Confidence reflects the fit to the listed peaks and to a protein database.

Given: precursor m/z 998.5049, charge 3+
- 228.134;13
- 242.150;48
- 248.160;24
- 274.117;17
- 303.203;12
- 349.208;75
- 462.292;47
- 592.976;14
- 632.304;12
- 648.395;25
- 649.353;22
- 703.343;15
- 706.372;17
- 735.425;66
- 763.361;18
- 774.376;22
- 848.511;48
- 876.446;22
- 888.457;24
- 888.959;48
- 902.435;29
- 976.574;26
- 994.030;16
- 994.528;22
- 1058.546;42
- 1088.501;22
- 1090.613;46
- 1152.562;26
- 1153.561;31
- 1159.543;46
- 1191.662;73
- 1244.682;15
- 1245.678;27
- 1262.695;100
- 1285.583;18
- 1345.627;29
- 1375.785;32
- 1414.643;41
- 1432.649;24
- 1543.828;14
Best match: LQFGGEAAQGEAWSWLATNQLSSVITTK
Reliability: secure
Other possibilities: n/a
Modified residues: none | Molecular formula: C134H205N35O43 | Theoretical neutral mass: 2992.4931 Da | Precursor error: -0.1 ppm | Share of listed intensity explained: 73% | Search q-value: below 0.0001 | Protein: Nuclear pore complex protein Nup160 (Nup160, Q9Z0W3) | Taxon: Mus musculus | Order not shown by the fragments: L1-Q2, F3-E6, G10-E11, S23-V24, T27-K28
Explained peaks:
- 228.134;13 = none
- 242.150;48 = b2
- 248.160;24 = y2
- 274.117;17 = int(WS)
- 303.203;12 = none
- 349.208;75 = y3
- 462.292;47 = y4
- 592.976;14 = none
- 632.304;12 = b6
- 648.395;25 = y6
- 649.353;22 = none
- 703.343;15 = b7
- 706.372;17 = none
- 735.425;66 = y7
- 763.361;18 = none
- 774.376;22 = b8
- 848.511;48 = y8
- 876.446;22 = none
- 888.457;24 = none
- 888.959;48 = none
- 902.435;29 = b9
- 976.574;26 = y9
- 994.030;16 = none
- 994.528;22 = none
- 1058.546;42 = none
- 1088.501;22 = b11
- 1090.613;46 = y10
- 1152.562;26 = none
- 1153.561;31 = none
- 1159.543;46 = b12
- 1191.662;73 = y11
- 1244.682;15 = y12-H2O
- 1245.678;27 = y12-NH3
- 1262.695;100 = y12
- 1285.583;18 = none
- 1345.627;29 = b13
- 1375.785;32 = y13
- 1414.643;41 = b14-H2O
- 1432.649;24 = b14
- 1543.828;14 = y14-H2O

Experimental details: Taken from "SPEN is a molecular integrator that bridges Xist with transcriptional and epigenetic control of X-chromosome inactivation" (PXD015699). The sample is from Mus musculus. Sample details: material: nuclear extract; extract: GFP-trap immunoprecipitate. The proteins had been digested by trypsin. Instrument: Q Exactive HF-X; fragmentation: HCD.